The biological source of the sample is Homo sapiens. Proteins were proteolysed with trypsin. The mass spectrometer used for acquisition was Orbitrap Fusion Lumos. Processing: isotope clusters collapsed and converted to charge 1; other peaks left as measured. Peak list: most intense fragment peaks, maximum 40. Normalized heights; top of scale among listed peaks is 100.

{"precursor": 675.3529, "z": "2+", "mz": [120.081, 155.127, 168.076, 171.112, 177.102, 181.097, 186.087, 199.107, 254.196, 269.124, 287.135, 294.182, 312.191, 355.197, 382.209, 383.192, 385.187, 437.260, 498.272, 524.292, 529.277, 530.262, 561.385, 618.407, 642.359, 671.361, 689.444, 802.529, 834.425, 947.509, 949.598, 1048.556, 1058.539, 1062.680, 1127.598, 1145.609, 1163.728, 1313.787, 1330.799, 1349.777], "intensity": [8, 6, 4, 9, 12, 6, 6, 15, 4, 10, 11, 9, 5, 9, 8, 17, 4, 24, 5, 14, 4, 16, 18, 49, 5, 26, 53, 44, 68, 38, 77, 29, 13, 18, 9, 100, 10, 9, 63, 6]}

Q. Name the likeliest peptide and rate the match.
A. GFPTIYFSPANK[Label:13C(6)15N(2)]
Confidence: 99%

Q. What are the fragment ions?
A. 1145.609 is y10 | 834.425 is y7 | 947.509 is y8 | 1048.556 is y9 | 671.361 is y6 | 437.260 is y4 | 199.107 is internal PT | 524.292 is y5 | 177.102 is a2 | 1127.598 is y10-H2O | 171.112 is internal PT-CO | 294.182 is internal PTI-H2O | 120.081 is imm F | 186.087 is internal AN | 155.127 is y1 | 181.097 is internal PT-H2O | 498.272 is b5-H2O | 312.191 is internal PTI | 385.187 is b4-H2O

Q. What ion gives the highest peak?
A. The m/z 1145.609 peak is y10, meaning the last 10 residues (PTIYFSPANK), charge 1+.

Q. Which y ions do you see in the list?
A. y1, y4, y5, y6, y7, y8, y9 and y10.